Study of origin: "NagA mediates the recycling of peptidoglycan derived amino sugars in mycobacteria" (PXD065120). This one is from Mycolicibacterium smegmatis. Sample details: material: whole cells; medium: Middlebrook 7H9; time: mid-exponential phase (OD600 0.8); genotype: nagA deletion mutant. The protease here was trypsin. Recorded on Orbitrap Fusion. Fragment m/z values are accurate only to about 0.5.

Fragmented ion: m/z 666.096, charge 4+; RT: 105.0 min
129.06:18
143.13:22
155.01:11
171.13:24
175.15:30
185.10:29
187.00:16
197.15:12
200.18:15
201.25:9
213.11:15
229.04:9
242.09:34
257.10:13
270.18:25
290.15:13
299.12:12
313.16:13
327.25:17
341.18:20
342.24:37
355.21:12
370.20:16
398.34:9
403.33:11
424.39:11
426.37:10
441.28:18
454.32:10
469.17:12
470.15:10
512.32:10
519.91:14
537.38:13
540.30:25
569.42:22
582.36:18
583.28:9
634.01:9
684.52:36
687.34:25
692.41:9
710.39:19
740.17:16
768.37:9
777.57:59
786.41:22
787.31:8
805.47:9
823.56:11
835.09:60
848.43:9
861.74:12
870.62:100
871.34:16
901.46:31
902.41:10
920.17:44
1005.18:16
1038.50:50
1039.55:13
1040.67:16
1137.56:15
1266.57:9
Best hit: AGAGLVLAGLVADGETEVHDVFHIDR (prob. 99%)
Modified residues: none
Formula: C117H185N33O38
Calculated monoisotopic mass: 2660.3558 Da
Species: Mycolicibacterium smegmatis
Measured neutral mass: 2660.355 Da
Residues whose order the peaks leave open: A1-G2, G14-E15
Assignments:
129.06:18 [b(2)]
143.13:22 [?]
155.01:11 [?]
171.13:24 [?]
175.15:30 [y(1)]
185.10:29 [?]
187.00:16 [?]
197.15:12 [?]
200.18:15 [b(3)]
201.25:9 [?]
213.11:15 [?]
229.04:9 [?]
242.09:34 [?]
257.10:13 [b(4)]
270.18:25 [?]
290.15:13 [y(2)]
299.12:12 [?]
313.16:13 [?]
327.25:17 [?]
341.18:20 [?]
342.24:37 [a(5)]
355.21:12 [?]
370.20:16 [b(5)]
398.34:9 [?]
403.33:11 [y(3)]
424.39:11 [?]
426.37:10 [?]
441.28:18 [a(6)]
454.32:10 [?]
469.17:12 [b(6)]
470.15:10 [?]
512.32:10 [?]
519.91:14 [y(8)²⁺]
537.38:13 [?]
540.30:25 [y(4)]
569.42:22 [y(9)²⁺]
582.36:18 [b(7)]
583.28:9 [?]
634.01:9 [y(10)²⁺]
684.52:36 [y(11)²⁺]
687.34:25 [y(5)]
692.41:9 [b(9)-H2O]
710.39:19 [b(9)]
740.17:16 [?]
768.37:9 [y(6)-H2O or y(13)-H2O²⁺]
777.57:59 [y(13)²⁺]
786.41:22 [y(6)]
787.31:8 [y(6) M+1]
805.47:9 [b(10)-H2O]
823.56:11 [b(10)]
835.09:60 [y(14)²⁺]
848.43:9 [?]
861.74:12 [?]
870.62:100 [y(15)²⁺]
871.34:16 [?]
901.46:31 [y(7)]
902.41:10 [y(7) M+1]
920.17:44 [y(16)²⁺]
1005.18:16 [y(18)²⁺]
1038.50:50 [y(8)]
1039.55:13 [y(8) M+1]
1040.67:16 [y(19)²⁺]
1137.56:15 [y(9)]
1266.57:9 [y(10)]